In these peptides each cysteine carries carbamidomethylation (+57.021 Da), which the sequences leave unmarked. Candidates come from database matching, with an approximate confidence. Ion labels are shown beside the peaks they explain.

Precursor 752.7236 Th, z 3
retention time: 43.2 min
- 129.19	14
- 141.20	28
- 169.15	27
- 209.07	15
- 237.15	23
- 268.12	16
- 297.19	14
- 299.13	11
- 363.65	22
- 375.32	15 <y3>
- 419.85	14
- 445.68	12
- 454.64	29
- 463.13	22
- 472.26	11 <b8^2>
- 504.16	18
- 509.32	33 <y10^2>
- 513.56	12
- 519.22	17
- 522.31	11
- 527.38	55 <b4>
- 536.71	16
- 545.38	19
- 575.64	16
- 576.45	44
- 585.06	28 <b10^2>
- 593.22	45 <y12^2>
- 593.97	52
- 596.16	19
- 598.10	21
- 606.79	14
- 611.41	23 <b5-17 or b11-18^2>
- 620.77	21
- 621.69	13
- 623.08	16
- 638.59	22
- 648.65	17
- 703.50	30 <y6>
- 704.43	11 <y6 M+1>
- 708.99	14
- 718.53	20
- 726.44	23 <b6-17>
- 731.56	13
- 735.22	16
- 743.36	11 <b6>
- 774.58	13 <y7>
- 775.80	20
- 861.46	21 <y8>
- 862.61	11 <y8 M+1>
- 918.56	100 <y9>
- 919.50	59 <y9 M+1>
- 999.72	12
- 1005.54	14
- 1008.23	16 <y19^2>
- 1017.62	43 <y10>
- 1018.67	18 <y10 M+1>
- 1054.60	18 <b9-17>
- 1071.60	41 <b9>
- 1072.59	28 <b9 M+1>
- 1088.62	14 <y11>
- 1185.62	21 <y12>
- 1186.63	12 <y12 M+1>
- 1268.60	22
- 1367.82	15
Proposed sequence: QIERTDLSQPAVGSAQAESIR, probability 0.99
Modified residues: none
Chemical formula: C93H158N30O35
Bond coverage: 12 of 20
Neutral mass: 2255.149 Da

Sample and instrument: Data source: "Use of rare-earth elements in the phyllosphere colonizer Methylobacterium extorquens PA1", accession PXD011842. This sample is of Methylorubrum extorquens PA1 origin. Sample details: strain: PA1; material: bacterial cells; setting: in planta (Arabidopsis thaliana phyllosphere). Proteolysis: trypsin. Fragmentation by HCD; spectra measured on Orbitrap Fusion. Fragment m/z values are accurate only to about 0.5.